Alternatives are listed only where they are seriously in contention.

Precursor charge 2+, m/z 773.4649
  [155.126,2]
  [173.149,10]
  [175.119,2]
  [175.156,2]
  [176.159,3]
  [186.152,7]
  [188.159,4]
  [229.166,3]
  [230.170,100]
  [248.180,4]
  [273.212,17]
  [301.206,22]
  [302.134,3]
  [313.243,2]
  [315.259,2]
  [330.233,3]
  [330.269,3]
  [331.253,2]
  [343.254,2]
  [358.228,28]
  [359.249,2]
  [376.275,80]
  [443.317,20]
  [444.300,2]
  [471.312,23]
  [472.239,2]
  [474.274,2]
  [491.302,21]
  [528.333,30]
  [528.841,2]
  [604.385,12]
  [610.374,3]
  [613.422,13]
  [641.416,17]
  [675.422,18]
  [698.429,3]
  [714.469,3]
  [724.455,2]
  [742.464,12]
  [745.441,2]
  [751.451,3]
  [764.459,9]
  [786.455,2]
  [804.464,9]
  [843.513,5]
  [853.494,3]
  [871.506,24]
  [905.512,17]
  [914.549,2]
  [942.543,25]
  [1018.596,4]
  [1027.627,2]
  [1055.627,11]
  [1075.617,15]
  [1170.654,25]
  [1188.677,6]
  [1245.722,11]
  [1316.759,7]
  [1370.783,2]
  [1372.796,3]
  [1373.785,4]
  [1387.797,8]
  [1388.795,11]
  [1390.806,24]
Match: [+229.1629]-AGLGLTEAIDK[+229.1629]
Confidence: 99%
Mods: a TMT 6/10/11-plex tag on the N-terminus and a TMT 6/10/11-plex tag on K11; Theoretical neutral mass: 1544.9180 Da; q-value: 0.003; From protein: Serpin H1 (Serpinh1, P19324); Measured neutral mass: 1544.915 Da; Specificity: one end was not made by the enzyme
Assignments: 230.170 [whole tag], 376.275 [y1], 528.333 [b4], 358.228 [b2], 942.543 [b8], 1170.654 [b10], 871.506 [b7], 471.312 [b3], 301.206 [b1], 491.302 [y2], 443.317 [a3], 675.422 [y4], 641.416 [b5], 273.212 [a1], 905.512 [y6], 1075.617 [y8], 613.422 [a5], 742.464 [b6], 604.385 [y3], 1245.722 [y10], 1055.627 [b9], 804.464 [y5], 764.459 [p-H2O^2], 843.513 [a7], 1018.596 [y7], 330.233 [a2], 853.494 [b7-H2O], 714.469 [a6], 302.134 [int. TEA], 914.549 [a8], 724.455 [b6-H2O], 1027.627 [a9], 786.455 [y5-H2O], 359.249 [y1-NH3], 474.274 [y2-NH3]

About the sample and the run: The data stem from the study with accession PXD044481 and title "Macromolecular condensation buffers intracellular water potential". Organism(s): Mus musculus. Recorded for this sample: material: primary lung fibroblasts; tmt channels: control, hypoosmotic, hyperosmotic, low temperature, high temperature (duplicates) mixed in one run. Digestion enzyme: trypsin. The instrument was Q Exactive, and the fragmentation method was HCD.